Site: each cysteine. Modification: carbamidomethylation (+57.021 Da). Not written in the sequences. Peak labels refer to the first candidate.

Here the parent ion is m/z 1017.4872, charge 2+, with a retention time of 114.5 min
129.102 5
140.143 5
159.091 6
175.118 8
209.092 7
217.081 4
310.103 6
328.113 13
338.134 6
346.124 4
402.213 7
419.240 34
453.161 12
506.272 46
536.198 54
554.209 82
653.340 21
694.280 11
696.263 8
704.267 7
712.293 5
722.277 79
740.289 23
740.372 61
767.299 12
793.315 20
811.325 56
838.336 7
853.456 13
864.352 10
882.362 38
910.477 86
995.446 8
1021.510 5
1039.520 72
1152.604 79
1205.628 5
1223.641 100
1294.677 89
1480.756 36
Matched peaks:
* 175.12 = y1 +R
* 419.24 = y3 +PF
* 506.27 = y4 +S
* 653.34 = y5 +F
* 740.37 = y6 +S
* 853.46 = y7 +L
* 910.48 = y8 +G
* 1039.52 = y9 +E
* 1152.60 = y10 +L
* 1223.64 = y11 +A
* 1294.68 = y12 +A
* 1480.76 = y13 +W
* 209.09 = b2 +[Gln->pyro-Glu]-QP
* 338.13 = b3 +E
* 453.16 = b4 +D
* 554.21 = b5 +T
* 740.29 = b6 +W
* 811.33 = b7 +A
* 882.36 = b8 +A
* 995.45 = b9 +L
* 402.21 = y3-NH3
* 1021.51 = y9-H2O
* 1205.63 = y11-H2O
* 536.20 = b5-H2O
* 722.28 = b6-H2O
* 793.32 = b7-H2O
* 864.35 = b8-H2O
* 712.29 = a6
* 217.08 = internal DT
* 328.11 = internal EDT-H2O
* 346.12 = internal EDT
* 159.09 = W immonium
Rank 1: [Gln->pyro-Glu]-QPEDTWAALEGLSFSPFR
ID confidence: near certain, 99%
Other possibilities: none found
Chemical formula: C94H132N22O29 | Calculated monoisotopic mass: 2032.9531 Da | Cleavages seen: 15 of 17 | Protein match: E3 ubiquitin-protein ligase RNF213 (RNF213, Q63HN8) | Residues whose order the peaks leave open: Q1-P2, P16-F17

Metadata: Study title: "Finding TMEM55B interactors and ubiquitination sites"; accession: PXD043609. Organism: Homo sapiens. The study asks how the lysosomal protein TMEM55B coordinates cellular responses to oxidative stress. GFP-tagged TMEM55B (wild type or the PPXY-motif mutant P66A) was immunoprecipitated from U2OS cells treated with or without sodium arsenite, and the interactors and ubiquitination sites of TMEM55B were identified by mass spectrometry. Conditions of this sample: strain: U2OS; material: cells; genotype: overexpression of TMEM55B-GFP; extract: GFP immunoprecipitation, gel bands. Digestion enzyme: trypsin. How were the spectra acquired? On Orbitrap Fusion Lumos, using HCD.